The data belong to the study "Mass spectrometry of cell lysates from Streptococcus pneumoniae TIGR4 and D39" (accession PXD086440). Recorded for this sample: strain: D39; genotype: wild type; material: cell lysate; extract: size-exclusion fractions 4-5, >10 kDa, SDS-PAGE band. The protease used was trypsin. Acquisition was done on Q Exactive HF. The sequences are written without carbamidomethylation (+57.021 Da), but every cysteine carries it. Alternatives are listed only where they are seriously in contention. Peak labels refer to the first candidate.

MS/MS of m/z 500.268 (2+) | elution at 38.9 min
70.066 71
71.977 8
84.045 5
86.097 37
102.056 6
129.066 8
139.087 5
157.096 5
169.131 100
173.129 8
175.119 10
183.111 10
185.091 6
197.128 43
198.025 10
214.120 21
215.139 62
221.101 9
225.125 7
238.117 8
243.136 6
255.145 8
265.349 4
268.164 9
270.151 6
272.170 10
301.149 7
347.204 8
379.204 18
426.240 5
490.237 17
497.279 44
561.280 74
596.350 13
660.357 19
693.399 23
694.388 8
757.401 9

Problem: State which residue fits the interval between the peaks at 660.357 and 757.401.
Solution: The spacing of 97.044 matches proline (P), whose residue mass is 97.053.

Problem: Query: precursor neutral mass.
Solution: A neutral mass of 998.521 Da follows from (m/z − 1.00728) × 2.

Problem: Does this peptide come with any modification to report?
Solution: Yes. Mods: oxidation on M7.

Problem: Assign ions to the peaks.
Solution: 175.119: y1 +R; 272.170: y2 +P; 490.237: y4 +AM[+15.9949]; 561.280: y5 +A; 660.357: y6 +V; 757.401: y7 +P; 379.204: y7^2; 243.136: b2 +EI; 255.145: y2-NH3; 497.279: y5-CH4SO; 596.350: y6-CH4SO; 693.399: y7-CH4SO; 347.204: y7-CH4SO^2; 225.125: b2-H2O; 102.056: a1; 215.139: a2; 197.128: internal-PV; 268.164: internal-PVA; 70.066: imm(P); 84.045: imm(E-H2O); 86.097: imm(L/I)

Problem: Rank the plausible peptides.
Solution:
1. EIPVAAM[+15.9949]PR, probable
2. EIPVSAMPR, outside chance
More than one peptide fits the precursor and some of the fragments.

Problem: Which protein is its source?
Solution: Oxidoreductase, pyridine nucleotide-disulfide, class I (SPD_1415, A0A0H2ZMK9, Streptococcus pneumoniae), residues 358 to 366.

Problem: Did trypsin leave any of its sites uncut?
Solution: None were missed.